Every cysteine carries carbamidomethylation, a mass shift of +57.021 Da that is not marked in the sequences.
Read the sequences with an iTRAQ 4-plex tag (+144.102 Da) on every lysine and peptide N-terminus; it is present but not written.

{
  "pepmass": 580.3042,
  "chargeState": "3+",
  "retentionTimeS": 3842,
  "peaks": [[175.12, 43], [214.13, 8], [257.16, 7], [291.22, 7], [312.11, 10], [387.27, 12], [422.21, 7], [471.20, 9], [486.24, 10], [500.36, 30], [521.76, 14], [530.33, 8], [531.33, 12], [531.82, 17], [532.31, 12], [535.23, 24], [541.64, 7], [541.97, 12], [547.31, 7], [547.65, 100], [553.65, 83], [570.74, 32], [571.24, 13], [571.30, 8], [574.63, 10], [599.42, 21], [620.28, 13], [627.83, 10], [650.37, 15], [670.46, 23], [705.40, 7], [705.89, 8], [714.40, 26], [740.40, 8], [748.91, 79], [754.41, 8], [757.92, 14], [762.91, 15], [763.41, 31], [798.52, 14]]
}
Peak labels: 175.12 y1 | 387.27 y3 | 500.36 y4 | 599.42 y5 | 670.46 y6 | 798.52 y7 | 650.37 y11²⁺ | 714.40 y12²⁺ | 312.11 b1 | 471.20 b6²⁺ | 535.23 b7²⁺ | 570.74 b8²⁺ | 620.28 b9²⁺ | 257.16 y2-NH3 | 705.40 y12-H2O²⁺ | 705.89 y12-NH3²⁺ | 422.21 b6-H3PO4²⁺ | 486.24 b7-H3PO4²⁺ | 521.76 b8-H3PO4²⁺ | 627.83 b10-H3PO4²⁺ | 547.65 precursor-H3PO4³⁺ | 574.63 precursor-NH3³⁺
Candidate: S[Phospho]QSREEQAVLLVR
How sure: 0.95
Competing matches: SQS[Phospho]REEQAVLLVR (confidence 0.05)
Theoretical neutral mass: 1737.8896 Da
Share of listed intensity explained: 56%
Bond coverage: 8 of 12
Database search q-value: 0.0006

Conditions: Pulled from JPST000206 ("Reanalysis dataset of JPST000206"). Sample species: Homo sapiens. Recorded for this sample: strain: HCT116; material: cells; extract: IMAC phosphopeptide enrichment; itraq mix: metastatic clone (116, 117) and non-metastatic parent clone (114, 115). Enzyme used for proteolysis: trypsin. The measurements were made on LTQ Orbitrap Velos.